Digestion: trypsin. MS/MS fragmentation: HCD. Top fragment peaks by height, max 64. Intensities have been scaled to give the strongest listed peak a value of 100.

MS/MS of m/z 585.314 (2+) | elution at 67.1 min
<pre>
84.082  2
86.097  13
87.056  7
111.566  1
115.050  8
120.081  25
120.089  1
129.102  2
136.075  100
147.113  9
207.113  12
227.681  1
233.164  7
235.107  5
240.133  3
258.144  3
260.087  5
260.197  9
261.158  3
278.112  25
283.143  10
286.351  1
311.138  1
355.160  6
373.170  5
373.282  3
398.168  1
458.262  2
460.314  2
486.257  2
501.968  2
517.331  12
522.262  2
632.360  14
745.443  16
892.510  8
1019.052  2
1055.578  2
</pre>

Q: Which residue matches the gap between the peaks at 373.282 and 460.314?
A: The spacing comes out at 87.032. That corresponds to serine (S), residue mass 87.032.

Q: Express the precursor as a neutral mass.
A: In daltons, 1168.613, from (m/z − 1.00728) × 2.

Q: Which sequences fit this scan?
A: (+43.01)-AYFLDGSLLK [99%]

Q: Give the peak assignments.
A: 84.08 (imm. K-NH3) | 86.10 (imm. L/I) | 87.06 (a1) | 115.05 (b1) | 120.08 (imm. F) | 129.10 (y1-H2O) | 136.08 (imm. Y) | 147.11 (y1) | 233.16 (internal-FL-CO) | 240.13 (internal-GSL-H2O) | 258.14 (internal-GSL) | 260.09 (internal-DGS) | 260.20 (y2) | 261.16 (internal-FL) | 278.11 (b2) | 283.14 (internal-YF-CO) | 311.14 (internal-YF) | 373.17 (internal-LDGS) | 373.28 (y3) | 460.31 (y4) | 517.33 (y5) | 632.36 (y6) | 745.44 (y7) | 892.51 (y8) | 1055.58 (y9)

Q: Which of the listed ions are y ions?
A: y1, y2, y3, y4, y5, y6, y7, y8 and y9.

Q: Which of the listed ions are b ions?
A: b1 and b2.

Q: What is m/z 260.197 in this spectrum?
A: At m/z 260.197: y2, corresponding to the last 2 residues (LK), charge 1+.

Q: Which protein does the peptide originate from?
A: Spectrin alpha chain, erythrocytic 1 (SPTA1, P02549), residues 2178 to 2187.